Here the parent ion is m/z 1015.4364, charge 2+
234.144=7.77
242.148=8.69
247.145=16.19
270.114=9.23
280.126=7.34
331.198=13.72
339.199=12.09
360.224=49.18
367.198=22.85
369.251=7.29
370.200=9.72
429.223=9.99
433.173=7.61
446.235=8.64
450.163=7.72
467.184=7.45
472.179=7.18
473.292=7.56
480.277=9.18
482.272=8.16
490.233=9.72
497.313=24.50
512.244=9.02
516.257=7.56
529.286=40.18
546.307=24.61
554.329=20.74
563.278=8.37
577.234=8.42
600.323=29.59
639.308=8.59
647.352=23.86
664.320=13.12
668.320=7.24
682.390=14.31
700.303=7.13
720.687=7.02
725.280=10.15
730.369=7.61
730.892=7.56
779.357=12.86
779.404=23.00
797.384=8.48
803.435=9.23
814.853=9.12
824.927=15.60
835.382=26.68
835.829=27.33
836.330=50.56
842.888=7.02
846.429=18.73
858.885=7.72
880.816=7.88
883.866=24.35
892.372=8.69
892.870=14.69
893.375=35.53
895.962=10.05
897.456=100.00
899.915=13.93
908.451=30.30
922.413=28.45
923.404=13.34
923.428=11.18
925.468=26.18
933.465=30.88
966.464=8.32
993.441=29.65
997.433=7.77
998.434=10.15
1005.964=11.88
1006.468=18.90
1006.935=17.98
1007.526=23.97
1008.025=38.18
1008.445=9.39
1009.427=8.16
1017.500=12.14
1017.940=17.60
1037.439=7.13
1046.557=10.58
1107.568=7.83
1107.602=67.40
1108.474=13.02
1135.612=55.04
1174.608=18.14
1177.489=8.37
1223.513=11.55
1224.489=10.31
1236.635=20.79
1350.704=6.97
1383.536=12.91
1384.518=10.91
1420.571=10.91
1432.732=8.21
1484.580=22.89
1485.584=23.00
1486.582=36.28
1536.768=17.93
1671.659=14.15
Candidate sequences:
* VFIWTC[+57.0215]DDASGNM[+15.9949]WSPK [confident, 98%]
PTMs: carbamidomethylation on C6 and oxidation on M13 | Formula: C90H128N22O28S2 | Share of listed intensity explained: 30% | Backbone bonds with an ion: 11 of 16 | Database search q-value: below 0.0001 | From protein: Protein SEC13 homolog (Sec13, Q9D1M0) | Location: 240-256 | Organism: Mus musculus | Observed mass: 2028.858 Da | Residues whose order the peaks leave open: V1-F2, G11-N12, M13-W14, S15-K17
Marked peaks: b2 247.145, y3 331.198, b3 360.224, b4 546.307, b5 647.352, y5 664.320, y7 835.382, y14^2 835.829, y14^2 13C 836.330, y15-17^2 883.866, y15^2 892.372, y15^2 13C 892.870, b7 922.413, y9 993.441, p-17^2 1006.935, b8 1037.439, b9 1108.474, b10-18 1177.489, y11 1223.513, y12 1383.536, y13-64 1420.571, y13 1484.580, y13 13C 1485.584, y13 13C2 1486.582

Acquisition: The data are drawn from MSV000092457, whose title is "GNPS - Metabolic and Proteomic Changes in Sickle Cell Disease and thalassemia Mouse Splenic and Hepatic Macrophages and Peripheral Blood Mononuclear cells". The analysed material came from Mus musculus. The sample: material: spleen macrophages; health: beta-thalassemia; genotype: Hbbth3/+ (heterozygous beta1/beta2 globin deletion). Proteolytic enzyme: trypsin. The spectra were recorded on timsTOF Pro 2.